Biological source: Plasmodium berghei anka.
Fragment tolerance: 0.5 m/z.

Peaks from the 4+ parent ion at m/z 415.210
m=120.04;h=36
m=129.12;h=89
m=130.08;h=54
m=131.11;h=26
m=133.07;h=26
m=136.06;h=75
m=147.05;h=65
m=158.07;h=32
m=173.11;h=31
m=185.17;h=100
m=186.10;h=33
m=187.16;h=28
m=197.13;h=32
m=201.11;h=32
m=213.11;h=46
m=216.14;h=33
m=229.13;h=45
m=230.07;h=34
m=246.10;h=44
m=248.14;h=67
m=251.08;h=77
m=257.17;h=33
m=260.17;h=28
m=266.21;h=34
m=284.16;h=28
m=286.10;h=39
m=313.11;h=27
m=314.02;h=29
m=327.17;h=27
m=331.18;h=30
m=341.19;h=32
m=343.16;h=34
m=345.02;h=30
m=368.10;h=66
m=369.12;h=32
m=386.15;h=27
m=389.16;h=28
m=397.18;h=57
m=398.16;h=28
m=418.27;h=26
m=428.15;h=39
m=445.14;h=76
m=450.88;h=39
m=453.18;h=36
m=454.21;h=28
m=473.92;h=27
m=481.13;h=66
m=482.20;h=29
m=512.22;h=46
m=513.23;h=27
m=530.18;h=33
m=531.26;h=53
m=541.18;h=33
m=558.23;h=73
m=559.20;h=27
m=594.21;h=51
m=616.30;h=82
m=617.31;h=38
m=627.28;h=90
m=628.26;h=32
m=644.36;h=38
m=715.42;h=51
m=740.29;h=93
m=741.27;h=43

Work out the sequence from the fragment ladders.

The 4+ precursor at m/z 415.210 corresponds to a neutral mass of 1656.811 Da.

y fragments, read from the C-terminus, starting with one water and one proton (19.018):
y1 147.05: +128.03 = K/Q
y2 260.17: +113.12 = L/I
y3 397.18: +137.01 = H
y4 512.22: +115.04 = D
y5 627.28: +115.06 = D
y6 740.29: +113.01 = L/I
MH+ exceeds the last y ion by 917.53, corresponding to a stretch that the mass alone does not identify

Stepping through the b ions from the N-terminus, beginning from a proton (1.007):
b2 216.14: +215.13 = a gap that may be K/Q + S, or N + T (this step gives no order)
b3 331.18: +115.04 = D
b4 445.14: +113.96 = N
b5 558.23: +113.09 = L/I

Across the two ladders, b 558.23 to the complement of y 740.29: 360.31 = a stretch that the mass alone does not identify

These singly charged ions give only part of the sequence: <215.13>DNL<360.31>LDDHL(K/Q). Leu and Ile weigh the same, so both are written L.

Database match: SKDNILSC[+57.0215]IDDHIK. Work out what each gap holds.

Gap 215.13 -> SK (215.127)
Gap 360.31 -> LSC[+57.0215] (360.147)
The whole peptide comes to 1656.814 Da, against 1656.811 measured.

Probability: 99%
Ions assigned: 147.05 = y1; 216.14 = b2; 260.17 = y2; 313.11 = b3-H2O; 314.02 = b3-NH3 or y5++; 331.18 = b3; 397.18 = y3; 445.14 = b4; 450.88 = y7++; 512.22 = y4; 558.23 = b5; 559.20 = b5 isotope; 627.28 = y5; 628.26 = y5 isotope; 740.29 = y6; 741.27 = y6 isotope